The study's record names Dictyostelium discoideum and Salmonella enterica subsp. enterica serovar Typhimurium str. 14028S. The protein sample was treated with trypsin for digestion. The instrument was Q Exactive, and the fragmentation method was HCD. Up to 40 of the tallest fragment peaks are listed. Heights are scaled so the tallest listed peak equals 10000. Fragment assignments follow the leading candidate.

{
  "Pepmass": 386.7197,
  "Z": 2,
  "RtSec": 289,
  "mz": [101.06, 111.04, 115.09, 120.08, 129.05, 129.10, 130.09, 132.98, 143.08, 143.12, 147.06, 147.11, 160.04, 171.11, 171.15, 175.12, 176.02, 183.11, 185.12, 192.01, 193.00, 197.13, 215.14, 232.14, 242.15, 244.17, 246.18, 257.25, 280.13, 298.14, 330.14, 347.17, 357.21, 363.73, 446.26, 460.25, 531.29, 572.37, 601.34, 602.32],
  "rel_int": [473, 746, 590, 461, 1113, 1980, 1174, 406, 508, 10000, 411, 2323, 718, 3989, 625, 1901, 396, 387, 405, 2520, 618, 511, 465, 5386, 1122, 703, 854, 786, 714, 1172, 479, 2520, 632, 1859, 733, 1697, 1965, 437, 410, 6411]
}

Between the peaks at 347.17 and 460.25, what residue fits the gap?
The gap equals 113.08 and corresponds to leucine or isoleucine (L/I), which has a residue mass of 113.08.

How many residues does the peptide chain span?
It contains 8 residues.

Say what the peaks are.
int AA-CO 115.09
int AA 143.08
a2 143.12
b2 171.11
y1 175.12
y2 232.14
b3 242.15
y3-NH3 330.14
y3 347.17
y4 460.25
y5 531.29
y6 602.32

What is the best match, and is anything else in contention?
AVAAIN[Deamidated]GR
Conf.: secure

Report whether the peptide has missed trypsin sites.
Missed cleavages: none.

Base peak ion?
That peak, m/z 143.12, is a2: the first 2 residues (AV), charge 1+, minus CO.